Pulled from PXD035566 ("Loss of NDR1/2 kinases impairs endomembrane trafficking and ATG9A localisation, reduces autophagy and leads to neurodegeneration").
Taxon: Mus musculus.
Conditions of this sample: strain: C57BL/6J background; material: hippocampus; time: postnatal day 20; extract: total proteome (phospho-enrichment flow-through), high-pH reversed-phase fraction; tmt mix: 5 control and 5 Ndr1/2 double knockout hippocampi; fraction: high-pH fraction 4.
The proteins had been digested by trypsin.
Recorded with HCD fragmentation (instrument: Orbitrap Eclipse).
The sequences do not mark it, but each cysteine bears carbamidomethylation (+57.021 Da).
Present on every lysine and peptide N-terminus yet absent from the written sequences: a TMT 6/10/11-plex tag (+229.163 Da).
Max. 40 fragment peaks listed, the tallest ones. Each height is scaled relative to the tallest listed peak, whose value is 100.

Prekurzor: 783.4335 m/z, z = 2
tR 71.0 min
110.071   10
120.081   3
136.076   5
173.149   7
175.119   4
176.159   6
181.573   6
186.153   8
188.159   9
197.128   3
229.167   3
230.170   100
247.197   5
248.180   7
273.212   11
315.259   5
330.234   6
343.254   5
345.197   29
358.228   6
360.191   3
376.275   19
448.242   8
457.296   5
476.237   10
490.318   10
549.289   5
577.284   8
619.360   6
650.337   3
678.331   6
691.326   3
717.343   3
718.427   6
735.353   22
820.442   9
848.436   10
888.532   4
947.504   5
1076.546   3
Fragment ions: 230.170 -> whole tag; 345.197 -> b1; 376.275 -> y1; 448.242 -> a2; 476.237 -> b2; 490.318 -> y2; 549.289 -> a3; 577.284 -> b3; 619.360 -> y3; 650.337 -> a4; 678.331 -> b4; 717.343 -> b5-H2O; 718.427 -> y4; 735.353 -> b5; 820.442 -> a6; 848.436 -> b6; 888.532 -> y6; 947.504 -> b7; 1076.546 -> b8
Best hit: DMTTGIVENK
How sure: 99%
PTMs: only the fixed ones
Formula: C61[13C]8H118N14[15N]2O22S
Calculated monoisotopic mass: 1564.8536 Da
Share of listed intensity explained: 69%
Protein's organism: Mus musculus
Observed mass: 1564.852 Da
Stretches of unproven order: none